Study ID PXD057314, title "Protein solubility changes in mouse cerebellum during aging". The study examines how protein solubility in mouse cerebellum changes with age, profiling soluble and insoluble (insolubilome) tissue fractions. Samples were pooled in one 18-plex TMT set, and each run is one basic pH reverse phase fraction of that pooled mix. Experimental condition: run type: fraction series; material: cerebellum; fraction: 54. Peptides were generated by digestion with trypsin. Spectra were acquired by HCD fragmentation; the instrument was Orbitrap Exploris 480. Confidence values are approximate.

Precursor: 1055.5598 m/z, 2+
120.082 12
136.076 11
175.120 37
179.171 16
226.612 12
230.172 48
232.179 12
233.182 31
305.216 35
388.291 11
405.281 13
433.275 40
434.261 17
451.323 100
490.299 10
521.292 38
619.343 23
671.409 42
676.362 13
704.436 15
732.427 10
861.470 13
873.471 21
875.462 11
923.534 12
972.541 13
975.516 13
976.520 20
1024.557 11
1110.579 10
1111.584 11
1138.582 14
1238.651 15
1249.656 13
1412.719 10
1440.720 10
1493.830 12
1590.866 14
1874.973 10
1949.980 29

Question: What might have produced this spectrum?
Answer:
#1 [TMTpro]-QGELENYVSDGYK[TMTpro] (0.99)

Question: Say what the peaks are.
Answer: 136.076: imm. Y, 305.216: cleaved tag, 405.281: a1, 433.275: b1, 451.323: y1, 490.299: b2, 619.343: b3, 671.409: y3, 704.436: a4, 732.427: b4, 861.470: b5, 873.471: y5, 972.541: y6, 975.516: b6, 1110.579: a7, 1111.584: a7 isotope, 1138.582: b7, 1249.656: y8

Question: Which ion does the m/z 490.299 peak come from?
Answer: For m/z 490.299, the assignment is b2: the first 2 residues (QG), charge 1+.

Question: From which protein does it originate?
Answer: BAR/IMD domain-containing adapter protein 2 (Baiap2, Q8BKX1), residues 172 to 184.

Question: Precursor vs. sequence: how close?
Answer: That is an error of +8.3 ppm, since the calculated m/z is 1055.5510.